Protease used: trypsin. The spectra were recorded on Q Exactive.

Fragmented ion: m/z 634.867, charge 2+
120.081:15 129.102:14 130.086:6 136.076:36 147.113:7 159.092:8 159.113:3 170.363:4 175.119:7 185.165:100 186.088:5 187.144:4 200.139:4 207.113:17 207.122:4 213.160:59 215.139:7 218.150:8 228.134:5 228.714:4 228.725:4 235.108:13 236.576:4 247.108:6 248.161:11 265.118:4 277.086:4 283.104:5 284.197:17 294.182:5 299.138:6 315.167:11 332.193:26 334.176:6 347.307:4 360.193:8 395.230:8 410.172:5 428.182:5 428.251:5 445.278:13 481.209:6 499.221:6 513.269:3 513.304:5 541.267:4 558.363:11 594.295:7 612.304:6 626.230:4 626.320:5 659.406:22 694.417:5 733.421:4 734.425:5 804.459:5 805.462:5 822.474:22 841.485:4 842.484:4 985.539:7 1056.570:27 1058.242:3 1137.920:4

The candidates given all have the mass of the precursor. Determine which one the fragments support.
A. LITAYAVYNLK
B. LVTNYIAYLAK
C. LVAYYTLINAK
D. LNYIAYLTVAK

The answer is LVAYYTLINAK, option C.

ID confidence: very strong, 99%
Peaks accounted for:
y1-H2O 129.102
y1-NH3 130.086
imm Y 136.076
y1 147.113
a2 185.165
NA internal 186.088
TL-CO internal 187.144
y2-H2O 200.139
AY-CO internal 207.113
b2 213.160
TL internal 215.139
y2 218.150
IN internal 228.134
AY internal 235.108
YT-H2O internal 247.108
YT internal 265.118
b3 284.197
y3-NH3 315.167
y3 332.193
VAY internal 334.176
YYT-H2O internal 410.172
YYT internal 428.182
y4-NH3 428.251
y4 445.278
AYYT internal 499.221
YYTL internal 541.267
y5 558.363
y6 659.406
y7-H2O 804.459
y7 822.474
y8 985.539
y9 1056.570